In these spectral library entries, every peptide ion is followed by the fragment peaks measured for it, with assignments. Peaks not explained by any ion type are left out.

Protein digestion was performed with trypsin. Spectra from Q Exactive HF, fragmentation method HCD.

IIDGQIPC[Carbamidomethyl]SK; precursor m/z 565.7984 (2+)
129.102	4	y1-18
147.113	5	y1
173.056	2	int. DG
186.087	3	int. GQ
199.180	53	a2
216.135	2	y2-18
227.176	10	b2
230.096	2	int. PC[Carbamidomethyl]-28
234.145	4	y2
258.090	12	int. PC[Carbamidomethyl]
301.114	15	int. DGQ
342.202	2	b3
345.123	5	int. PC[Carbamidomethyl]S
394.177	6	y3
414.199	6	int. IDGQ
473.218	5	y4-18
491.228	100	y4
604.313	10	y5
789.395	11	y7
904.419	37	y8
1017.502	6	y9
Confidence: 99%

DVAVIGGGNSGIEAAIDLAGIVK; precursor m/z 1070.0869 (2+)
171.113	6	int. VA
187.108	15	a2
215.103	35	b2
246.181	8	y2
286.139	100	b3
341.221	4	int. AVIG
357.213	10	a4
385.209	54	b4
416.287	12	y4
487.328	11	y5
600.411	14	y6
715.437	15	y7
828.520	9	y8
899.560	17	y9
910.433	5	b11-17
970.586	13	y10
1099.635	17	y11
1269.732	5	y13
1356.766	8	y14
1584.880	10	y17
1641.895	29	y18
1754.954	10	y19
1755.958	17	y19 iso1
Confidence: 99%

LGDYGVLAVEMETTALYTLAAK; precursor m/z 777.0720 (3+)
136.076	24	immonium Y
147.113	13	y1
171.112	15	b2
185.128	14	int. LA
218.150	23	y2
229.119	21	int. VE
233.095	15	int. EM-28
243.080	12	int. EM-18
261.090	21	int. EM
286.140	47	b3
289.187	23	y3
320.162	15	int. YGV
378.204	12	int. LYT
402.275	26	y4
503.321	39	y5
605.292	26	b6
666.384	100	y6
718.383	19	b7
779.464	81	y7
789.410	39	b8
850.504	74	y8
888.479	23	b9
951.556	44	y9
1017.524	22	b10
1052.593	34	y10
1181.650	20	y11
1312.661	17	y12
Confidence: 99%

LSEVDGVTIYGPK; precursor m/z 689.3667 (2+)
129.102	6	y1-18
147.112	7	y1
155.082	8	int. GP
173.129	13	a2
183.113	39	b2-18
189.086	11	int. SE-28
201.123	28	b2
217.081	20	int. SE
244.166	13	y2
272.122	11	int. VDG
301.187	34	y3
312.155	50	b3-18
316.150	11	int. SEV
330.167	19	b3
464.250	48	y4
577.335	17	y5
678.381	53	y6
777.446	11	y7
834.474	51	y8
949.499	100	y9
1048.560	30	y10
1177.612	18	y11
Confidence: 99%

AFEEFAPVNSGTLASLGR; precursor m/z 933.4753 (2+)
120.081	18	immonium F
191.118	12	a2
219.112	16	b2
232.141	3	y2
241.082	3	int. EE-18
249.122	4	int. FE-28
259.094	7	int. EE
277.119	8	int. FE
311.173	4	int. PVN
330.144	4	b3-18
348.157	12	b3
388.152	6	int. FEE-18
406.161	12	int. FEE
432.258	8	y4
459.191	6	b4-18
477.202	6	b4
616.375	4	y6
774.451	8	y8
861.478	8	y9
975.529	12	y10
1074.576	5	y11
1154.615	7	y12-17
1171.644	100	y12
1242.680	26	y13
1389.748	9	y14
1390.751	12	y14 iso1
Confidence: 99%

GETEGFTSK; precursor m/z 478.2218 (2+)
120.081	16	immonium F
129.102	44	y1-18
130.086	23	y1-17
147.113	48	y1
159.076	87	a2
187.071	70	b2
216.134	15	y2-18
234.145	49	y2
270.108	16	b3-18
288.117	12	b3
335.192	40	y3
482.264	13	y4
539.282	100	y5
650.314	11	y6-18
668.321	49	y6
751.366	9	y7-18
769.372	89	y7
Confidence: 99%